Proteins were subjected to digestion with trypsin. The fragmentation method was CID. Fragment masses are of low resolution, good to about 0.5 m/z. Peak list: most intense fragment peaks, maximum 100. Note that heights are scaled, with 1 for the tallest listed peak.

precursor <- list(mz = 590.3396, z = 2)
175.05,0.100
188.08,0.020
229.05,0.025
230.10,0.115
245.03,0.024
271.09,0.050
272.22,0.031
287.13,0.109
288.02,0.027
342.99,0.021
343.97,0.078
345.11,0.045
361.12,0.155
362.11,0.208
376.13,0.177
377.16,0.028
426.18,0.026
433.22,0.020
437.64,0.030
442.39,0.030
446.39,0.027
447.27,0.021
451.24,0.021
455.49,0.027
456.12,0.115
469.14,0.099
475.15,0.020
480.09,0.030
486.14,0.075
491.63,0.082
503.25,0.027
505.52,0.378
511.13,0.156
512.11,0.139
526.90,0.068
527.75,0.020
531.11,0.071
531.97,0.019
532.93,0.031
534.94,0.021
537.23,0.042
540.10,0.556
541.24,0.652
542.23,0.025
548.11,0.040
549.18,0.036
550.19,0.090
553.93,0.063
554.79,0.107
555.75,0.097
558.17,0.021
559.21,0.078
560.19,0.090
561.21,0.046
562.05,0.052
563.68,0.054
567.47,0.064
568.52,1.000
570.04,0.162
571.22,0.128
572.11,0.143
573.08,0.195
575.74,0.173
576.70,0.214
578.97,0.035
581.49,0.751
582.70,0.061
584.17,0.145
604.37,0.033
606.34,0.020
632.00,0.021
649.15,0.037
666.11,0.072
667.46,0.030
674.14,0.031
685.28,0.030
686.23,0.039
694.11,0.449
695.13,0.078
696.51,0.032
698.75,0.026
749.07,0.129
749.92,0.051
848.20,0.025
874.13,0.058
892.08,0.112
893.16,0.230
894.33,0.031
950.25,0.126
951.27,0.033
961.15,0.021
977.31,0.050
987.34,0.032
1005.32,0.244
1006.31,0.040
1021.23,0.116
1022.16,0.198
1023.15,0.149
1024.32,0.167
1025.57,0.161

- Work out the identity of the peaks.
  y1 (175.05) | y4 (486.14) | y5 (649.15) | y7 (893.16) | b1 (287.13) | b3 (531.11) | b4 (694.11) | b6 (892.08) | b7 (1005.32) | y4-NH3 (469.14) | b7-H2O (987.34) | p-H2O 2+ (581.49) | b3 isotope (531.97) | b4 isotope (695.13) | y7 isotope (894.33) | b7 isotope (1006.31)

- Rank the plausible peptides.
  [TMT6plex]-GPFYPTLR [probable, 85%]

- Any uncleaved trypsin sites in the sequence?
  None present.

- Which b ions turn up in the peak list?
  b1, b3, b4, b6 and b7.

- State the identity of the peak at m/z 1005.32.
  m/z 1005.32 is assigned as b7, that is, the first 7 residues (GPFYPTL), charge 1+.

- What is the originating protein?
  Malignant T-cell-amplified sequence 1 (Mcts1, Q9DB27), residues 76 to 83 (shared; other genes: 1).